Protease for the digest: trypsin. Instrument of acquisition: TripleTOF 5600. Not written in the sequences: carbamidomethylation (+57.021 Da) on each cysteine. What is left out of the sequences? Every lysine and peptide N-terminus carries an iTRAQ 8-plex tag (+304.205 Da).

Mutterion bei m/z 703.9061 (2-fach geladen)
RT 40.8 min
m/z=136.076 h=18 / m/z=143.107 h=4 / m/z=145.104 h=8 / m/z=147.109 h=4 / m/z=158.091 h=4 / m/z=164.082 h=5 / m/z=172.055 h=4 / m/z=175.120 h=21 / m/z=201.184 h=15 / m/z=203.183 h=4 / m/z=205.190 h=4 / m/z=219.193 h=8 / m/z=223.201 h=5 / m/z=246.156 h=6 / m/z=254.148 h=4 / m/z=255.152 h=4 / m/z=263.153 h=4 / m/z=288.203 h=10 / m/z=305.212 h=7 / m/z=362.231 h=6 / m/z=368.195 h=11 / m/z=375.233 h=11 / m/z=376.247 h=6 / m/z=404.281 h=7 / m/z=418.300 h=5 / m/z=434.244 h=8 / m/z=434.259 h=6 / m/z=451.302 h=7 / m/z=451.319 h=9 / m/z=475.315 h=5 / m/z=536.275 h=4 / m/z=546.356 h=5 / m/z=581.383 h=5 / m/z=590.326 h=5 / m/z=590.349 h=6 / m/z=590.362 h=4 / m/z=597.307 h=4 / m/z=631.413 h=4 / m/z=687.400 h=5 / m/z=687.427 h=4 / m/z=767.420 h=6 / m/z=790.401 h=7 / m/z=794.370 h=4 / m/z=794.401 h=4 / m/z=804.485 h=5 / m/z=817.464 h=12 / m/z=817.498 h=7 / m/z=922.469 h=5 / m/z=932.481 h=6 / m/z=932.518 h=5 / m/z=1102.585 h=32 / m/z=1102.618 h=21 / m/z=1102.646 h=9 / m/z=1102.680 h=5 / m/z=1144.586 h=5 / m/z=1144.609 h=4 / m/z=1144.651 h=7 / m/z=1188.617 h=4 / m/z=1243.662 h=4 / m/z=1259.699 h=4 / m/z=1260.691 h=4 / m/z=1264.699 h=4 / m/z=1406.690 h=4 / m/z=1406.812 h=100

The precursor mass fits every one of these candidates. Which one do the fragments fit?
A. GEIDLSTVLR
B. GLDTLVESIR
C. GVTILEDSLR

GLDTLVESIR, option B.

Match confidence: 99%
Peak assignments:
175.120 y1 +R
288.203 y2 +I
375.233 y3 +S
817.464 y7
932.518 y8 +D
362.231 b1 +G
475.315 b2 +L
590.349 b3 +D
804.485 b5 +TL
158.091 y1-NH3
1406.812 parent
305.212 tag ion